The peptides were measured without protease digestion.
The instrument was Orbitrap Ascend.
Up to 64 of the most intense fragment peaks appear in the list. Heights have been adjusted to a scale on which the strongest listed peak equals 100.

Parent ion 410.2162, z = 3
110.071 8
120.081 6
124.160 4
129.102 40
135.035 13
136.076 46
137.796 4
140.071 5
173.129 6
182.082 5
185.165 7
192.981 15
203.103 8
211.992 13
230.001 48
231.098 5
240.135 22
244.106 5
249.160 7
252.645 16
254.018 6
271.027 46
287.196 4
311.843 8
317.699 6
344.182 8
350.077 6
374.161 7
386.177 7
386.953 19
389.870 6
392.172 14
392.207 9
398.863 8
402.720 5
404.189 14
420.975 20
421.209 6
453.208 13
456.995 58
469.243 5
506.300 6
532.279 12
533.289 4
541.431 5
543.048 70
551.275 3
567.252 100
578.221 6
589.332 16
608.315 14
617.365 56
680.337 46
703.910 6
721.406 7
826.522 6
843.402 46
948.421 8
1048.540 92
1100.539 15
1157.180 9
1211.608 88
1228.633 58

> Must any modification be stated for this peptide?
No reportable modification.

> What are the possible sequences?
KEKYINRDY
Chance of being right: 0.99

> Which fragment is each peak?
182.082 [y1], 453.208 [y3], 567.252 [y4], 680.337 [y5], 843.402 [y6], 1100.539 [y8], 240.135 [b2-18], 532.279 [b4-17], 1228.633 [precursor], 386.177 [NRD internal], 421.209 [EKY internal], 136.076 [immonium Y]

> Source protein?
Procollagen-lysine,2-oxoglutarate 5-dioxygenase 2 (PLOD2, O00469), residues 541 to 549.